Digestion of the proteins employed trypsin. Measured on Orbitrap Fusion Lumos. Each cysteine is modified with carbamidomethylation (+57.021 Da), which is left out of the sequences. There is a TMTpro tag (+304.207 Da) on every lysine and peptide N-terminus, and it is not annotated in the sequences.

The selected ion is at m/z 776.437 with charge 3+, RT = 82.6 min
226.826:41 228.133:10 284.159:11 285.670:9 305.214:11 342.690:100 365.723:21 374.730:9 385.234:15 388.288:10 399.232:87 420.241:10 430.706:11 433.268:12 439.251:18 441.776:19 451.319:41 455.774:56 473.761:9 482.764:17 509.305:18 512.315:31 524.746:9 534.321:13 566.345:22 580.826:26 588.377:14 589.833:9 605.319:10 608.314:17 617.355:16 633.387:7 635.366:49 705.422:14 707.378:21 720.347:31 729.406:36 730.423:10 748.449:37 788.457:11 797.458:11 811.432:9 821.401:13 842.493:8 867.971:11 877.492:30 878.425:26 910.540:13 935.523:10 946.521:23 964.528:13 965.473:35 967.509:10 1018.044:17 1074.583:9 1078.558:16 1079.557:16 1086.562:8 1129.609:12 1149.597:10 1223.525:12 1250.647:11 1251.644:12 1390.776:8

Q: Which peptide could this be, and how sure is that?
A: QHNLIIFADEIYDK (prob. 99%)

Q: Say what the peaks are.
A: 451.319 y1 +K, 566.345 y2 +D, 729.406 y3 +Y, 842.493 y4 +I, 1086.562 y6 +DE, 433.268 b1 +Q, 285.670 b2(2+) +H, 342.690 b3(2+) +N, 797.458 b4 +L, 399.232 b4(2+), 910.540 b5 +I, 455.774 b5(2+), 512.315 b6(2+) +I, 305.214 tag ion
Probably co-isolated: ASATIESLTALSGNVGVNYR, 3+, precursor 776.42. Ions: 534.321 b3, 608.314 y5, 635.366 b4, 707.378 y6, 748.449 b5, 877.492 b6, 964.528 b7, 965.473 y9, 1078.558 y10, 1149.597 y11, 1250.647 y12